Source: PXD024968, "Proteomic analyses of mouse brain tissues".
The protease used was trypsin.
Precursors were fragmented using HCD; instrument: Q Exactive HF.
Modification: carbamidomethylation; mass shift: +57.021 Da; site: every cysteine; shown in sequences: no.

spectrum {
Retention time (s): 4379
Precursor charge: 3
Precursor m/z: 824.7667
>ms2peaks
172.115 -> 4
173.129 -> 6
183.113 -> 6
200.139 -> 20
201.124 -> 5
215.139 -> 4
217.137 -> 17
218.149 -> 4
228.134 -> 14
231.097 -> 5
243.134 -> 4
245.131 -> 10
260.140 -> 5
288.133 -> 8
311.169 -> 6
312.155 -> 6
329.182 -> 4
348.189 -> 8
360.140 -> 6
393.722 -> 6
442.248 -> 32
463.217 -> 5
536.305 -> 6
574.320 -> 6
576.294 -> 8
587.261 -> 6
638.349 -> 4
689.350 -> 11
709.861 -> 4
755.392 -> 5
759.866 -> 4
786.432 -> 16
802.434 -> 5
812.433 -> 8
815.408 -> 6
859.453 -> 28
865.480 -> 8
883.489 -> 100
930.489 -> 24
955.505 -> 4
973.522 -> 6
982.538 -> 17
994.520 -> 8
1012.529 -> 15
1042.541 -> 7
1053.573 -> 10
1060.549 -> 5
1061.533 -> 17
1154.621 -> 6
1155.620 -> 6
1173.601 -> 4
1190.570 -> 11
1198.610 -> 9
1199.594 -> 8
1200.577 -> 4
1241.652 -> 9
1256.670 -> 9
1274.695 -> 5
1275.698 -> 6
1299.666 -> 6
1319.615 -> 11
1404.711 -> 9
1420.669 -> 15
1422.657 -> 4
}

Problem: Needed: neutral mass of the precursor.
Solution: 2471.278 Da, where the mass equals 3 times (m/z − 1.00728).

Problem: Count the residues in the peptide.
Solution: Number of residues: 23.

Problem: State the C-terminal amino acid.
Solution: Lysine (K)

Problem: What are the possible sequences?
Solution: VTEITKDSVSITWEPPLLDGGSK
Confidence: near certain, 99%

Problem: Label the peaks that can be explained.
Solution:
348.189: y(4)
463.217: y(5)
576.294: y(6)
786.432: y(8)
393.722: y(8)++
883.489: y(9)
442.248: y(9)++
1012.529: y(10)
1198.610: y(11)
1299.666: y(12)
201.124: b(2)
973.522: b(9)
1060.549: b(10)
1274.695: b(12)
865.480: y(9)-H2O
994.520: y(10)-H2O
183.113: b(2)-H2O
312.155: b(3)-H2O
955.505: b(9)-H2O
1042.541: b(10)-H2O
1155.620: b(11)-H2O
1256.670: b(12)-H2O
173.129: a(2)
215.139: int IT
231.097: int TE
243.134: int EI
260.140: int TW-CO
288.133: int TW
536.305: int PPLLD
1275.698: b(12) M+1
Further peaks fit a co-eluting peptide: NLTEEMAGLDENIAK/2 at m/z 824.39, with y(2) 218.149, b(2) 228.134, b(3) 329.182, y(5) 574.320, y(6) 689.350, y(7) 802.434, y(8) 859.453, y(9) 930.489, y(10) 1061.533, y(11) 1190.570, y(12) 1319.615, y(13) 1420.669